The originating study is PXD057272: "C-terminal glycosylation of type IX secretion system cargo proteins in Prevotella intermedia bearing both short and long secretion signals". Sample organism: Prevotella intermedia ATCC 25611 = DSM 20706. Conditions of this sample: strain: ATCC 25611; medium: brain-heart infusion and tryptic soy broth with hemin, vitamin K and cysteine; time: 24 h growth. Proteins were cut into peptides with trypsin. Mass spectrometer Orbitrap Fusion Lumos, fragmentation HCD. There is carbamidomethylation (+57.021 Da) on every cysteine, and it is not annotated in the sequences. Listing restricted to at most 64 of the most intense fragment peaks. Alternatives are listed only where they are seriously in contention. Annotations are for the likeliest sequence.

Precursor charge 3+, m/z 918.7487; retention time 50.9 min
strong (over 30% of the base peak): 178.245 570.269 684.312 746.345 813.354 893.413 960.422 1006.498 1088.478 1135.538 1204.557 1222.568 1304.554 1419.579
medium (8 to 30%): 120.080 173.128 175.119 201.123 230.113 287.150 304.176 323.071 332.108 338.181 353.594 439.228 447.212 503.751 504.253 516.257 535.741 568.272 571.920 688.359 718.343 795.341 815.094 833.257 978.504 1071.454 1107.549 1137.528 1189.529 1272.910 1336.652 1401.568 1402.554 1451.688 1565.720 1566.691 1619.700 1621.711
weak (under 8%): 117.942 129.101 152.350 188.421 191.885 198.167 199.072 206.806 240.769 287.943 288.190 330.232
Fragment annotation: 120.080 = immonium F | 173.128 = internal SL-CO | 175.119 = y1 | 201.123 = internal SL | 230.113 = internal TQ | 287.150 = b2-NH3 | 304.176 = b2 | 332.108 = internal DDT | 338.181 = y2 | 439.228 = y3 | 447.212 = b7^2 | 503.751 = b8^2 | 516.257 = b4 | 535.741 = y8-H2O^2 | 568.272 = b9^2 | 570.269 = y4 | 684.312 = y5 | 746.345 = b6 | 795.341 = y6-H2O | 813.354 = y6 | 893.413 = b7 | 960.422 = y7 | 978.504 = a8 | 1006.498 = b8 | 1071.454 = y8-NH3 | 1088.478 = y8 | 1107.549 = a9 | 1135.538 = b9 | 1189.529 = y9 | 1204.557 = b10-H2O | 1222.568 = b10 | 1304.554 = y10 | 1401.568 = y11-H2O | 1402.554 = y11-NH3 | 1419.579 = y11 | 1565.720 = b13 | 1619.700 = y13
Peptide: FRPDTEFLESLDDTQFENMTYR (prob. 0.99)
Explained intensity: 81%
Precursor neutral mass: 2753.224 Da
Order taken from the database: F1-R2, P3-D4, T5-E6